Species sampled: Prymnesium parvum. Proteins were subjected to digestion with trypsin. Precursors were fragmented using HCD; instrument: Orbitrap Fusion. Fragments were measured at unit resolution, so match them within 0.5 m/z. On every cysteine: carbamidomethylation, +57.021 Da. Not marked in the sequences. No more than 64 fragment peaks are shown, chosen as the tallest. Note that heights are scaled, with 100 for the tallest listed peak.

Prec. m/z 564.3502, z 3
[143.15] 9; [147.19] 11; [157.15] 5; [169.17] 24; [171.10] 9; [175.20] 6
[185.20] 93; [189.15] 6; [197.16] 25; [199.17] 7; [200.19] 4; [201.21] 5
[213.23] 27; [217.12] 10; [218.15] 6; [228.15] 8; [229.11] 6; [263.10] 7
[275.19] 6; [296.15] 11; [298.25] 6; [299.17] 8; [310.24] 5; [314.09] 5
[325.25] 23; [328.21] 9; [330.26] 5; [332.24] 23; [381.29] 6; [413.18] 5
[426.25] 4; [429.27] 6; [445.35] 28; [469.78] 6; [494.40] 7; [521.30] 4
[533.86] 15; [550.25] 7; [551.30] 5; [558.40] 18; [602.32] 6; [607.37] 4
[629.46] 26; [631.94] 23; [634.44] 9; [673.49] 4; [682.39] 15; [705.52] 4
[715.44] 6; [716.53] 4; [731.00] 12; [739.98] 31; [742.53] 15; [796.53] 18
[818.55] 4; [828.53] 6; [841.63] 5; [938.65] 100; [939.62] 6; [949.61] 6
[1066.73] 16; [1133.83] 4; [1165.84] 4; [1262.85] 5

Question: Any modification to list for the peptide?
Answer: The answer is no.

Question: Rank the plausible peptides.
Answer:
1. VLDTPVKPVLAILGGAK (prob. 99%)

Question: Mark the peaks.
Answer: y1 (147.19) | a2 (185.20) | y2-NH3 (201.21) | b2 (213.23) | y3 (275.19) | b3-H2O (310.24) | b3 (328.21) | y4 (332.24) | b4 (429.27) | y5 (445.35) | y10++ (469.78) | y11++ (533.86) | y6 (558.40) | b6-H2O (607.37) | y7 (629.46) | y13++ (631.94) | y14-H2O++ (673.49) | y14++ (682.39) | y15-H2O++ (731.00) | y15++ (739.98) | y8 (742.53) | y16++ (796.53) | y9 (841.63) | y10 (938.65) | y10 isotope (939.62) | b9 (949.61) | y11 (1066.73) | b11 (1133.83) | y12 (1165.84) | y13 (1262.85)

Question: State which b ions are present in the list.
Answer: b2, b3, b4, b9 and b11.

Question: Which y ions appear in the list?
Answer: y1, y3, y4, y5, y6, y7, y8, y9, y10, y11, y12, y13, y14, y15 and y16.

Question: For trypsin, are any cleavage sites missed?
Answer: None were missed.

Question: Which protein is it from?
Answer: Phosphoglycerate kinase (AB1Y20_015805, A0AB34K1V0), residues 202 to 218.